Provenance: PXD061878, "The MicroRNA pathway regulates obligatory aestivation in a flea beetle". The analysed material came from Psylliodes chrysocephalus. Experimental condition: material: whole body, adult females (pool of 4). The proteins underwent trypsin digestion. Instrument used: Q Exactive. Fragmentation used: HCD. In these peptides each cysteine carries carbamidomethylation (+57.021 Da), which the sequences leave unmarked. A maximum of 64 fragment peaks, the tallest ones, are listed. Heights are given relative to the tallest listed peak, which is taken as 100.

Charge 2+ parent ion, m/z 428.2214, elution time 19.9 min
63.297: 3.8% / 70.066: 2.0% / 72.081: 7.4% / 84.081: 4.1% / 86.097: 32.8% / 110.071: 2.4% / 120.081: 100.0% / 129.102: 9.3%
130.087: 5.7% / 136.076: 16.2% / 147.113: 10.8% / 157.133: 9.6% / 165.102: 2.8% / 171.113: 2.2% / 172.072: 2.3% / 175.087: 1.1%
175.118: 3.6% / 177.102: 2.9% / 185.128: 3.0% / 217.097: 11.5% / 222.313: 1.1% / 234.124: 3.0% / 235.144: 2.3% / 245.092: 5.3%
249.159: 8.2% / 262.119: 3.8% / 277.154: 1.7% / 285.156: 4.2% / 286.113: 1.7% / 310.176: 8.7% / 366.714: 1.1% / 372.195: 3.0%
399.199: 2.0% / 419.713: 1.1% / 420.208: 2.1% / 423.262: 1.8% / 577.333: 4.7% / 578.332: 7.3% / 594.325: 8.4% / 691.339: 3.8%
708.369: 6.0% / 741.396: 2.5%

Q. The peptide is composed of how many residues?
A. Residues: 7.

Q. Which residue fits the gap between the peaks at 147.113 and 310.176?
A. Subtraction gives 163.063, which matches the residue mass of tyrosine (Y) (163.063).

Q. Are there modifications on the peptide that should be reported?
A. No modification to report.

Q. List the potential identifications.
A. FNGNLYK
Reliability: confident, 98%

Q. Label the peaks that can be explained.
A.
- 84.081: K-NH3 immonium
- 86.097: L/I immonium
- 120.081: F immonium
- 129.102: y1-H2O
- 130.087: y1-NH3
- 136.076: Y immonium
- 147.113: y1
- 172.072: internal NG
- 234.124: a2
- 245.092: b2-NH3
- 249.159: internal LY-CO
- 262.119: b2
- 277.154: internal LY
- 285.156: internal GNL
- 286.113: internal NGN
- 310.176: y2
- 399.199: internal NGNL
- 419.713: precursor-NH3^2
- 423.262: y3
- 594.325: y5
- 691.339: y6-NH3
- 708.369: y6

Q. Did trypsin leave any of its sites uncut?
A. It has none.

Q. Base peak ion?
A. Peak at m/z 120.081, assigned F immonium: the immonium ion of phenylalanine.